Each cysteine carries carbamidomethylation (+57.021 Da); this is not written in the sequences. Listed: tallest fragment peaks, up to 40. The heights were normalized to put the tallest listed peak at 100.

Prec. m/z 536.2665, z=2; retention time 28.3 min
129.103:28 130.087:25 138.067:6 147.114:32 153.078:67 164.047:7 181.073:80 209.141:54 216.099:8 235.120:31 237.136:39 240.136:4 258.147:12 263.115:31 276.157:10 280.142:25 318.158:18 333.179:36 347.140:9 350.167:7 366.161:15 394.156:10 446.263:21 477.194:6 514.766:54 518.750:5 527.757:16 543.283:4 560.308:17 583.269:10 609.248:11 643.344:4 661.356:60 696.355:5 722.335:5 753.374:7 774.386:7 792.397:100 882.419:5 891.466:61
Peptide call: (+43.01)-HVMTNLGEK
Confidence: 0.90
Mods: carbamylation on the N-terminus
Monoisotopic mass: 1070.5179 Da
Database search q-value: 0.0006
Protein match: Calmodulin isoform X1 (LOC113505800, A0A7E5WVW2)
Location: 112-120
Species: Trichoplusia ni
Precursor neutral mass: 1070.518 Da
Stretches of unproven order: none
Labelled peaks: 129.10 is y(1)-H2O+ | 130.09 is y(1)-NH3+ | 147.11 is y(1)+ | 153.08 is a(1)+ | 181.07 is b(1)+ | 216.10 is internal TN | 258.15 is y(2)-H2O+ | 276.16 is y(2)+ | 280.14 is b(2)+ | 333.18 is y(3)+ | 347.14 is internal MTN | 446.26 is y(4)+ | 527.76 is precursor-NH3++ | 543.28 is y(5)-NH3+ | 560.31 is y(5)+ | 609.25 is b(5)-NH3+ | 643.34 is y(6)-H2O+ | 661.36 is y(6)+ | 722.34 is b(6)-NH3+ | 774.39 is y(7)-H2O+ | 792.40 is y(7)+ | 891.47 is y(8)+

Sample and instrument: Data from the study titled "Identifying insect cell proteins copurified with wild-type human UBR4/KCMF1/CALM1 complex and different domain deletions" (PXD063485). Sampled organism(s): Trichoplusia ni. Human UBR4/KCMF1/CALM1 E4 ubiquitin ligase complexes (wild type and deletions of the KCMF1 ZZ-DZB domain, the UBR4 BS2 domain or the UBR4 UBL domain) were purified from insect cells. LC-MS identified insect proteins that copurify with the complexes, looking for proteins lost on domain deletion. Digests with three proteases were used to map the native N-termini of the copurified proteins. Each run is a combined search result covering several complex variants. Recorded for this sample: strain: High Five cells; material: purified recombinant human UBR4/KCMF1/CALM1 complex with copurified insect proteins; extract: HisTrap affinity and size-exclusion purification. The proteins were cleaved with trypsin. Run on Orbitrap Exploris 480, fragmented with HCD.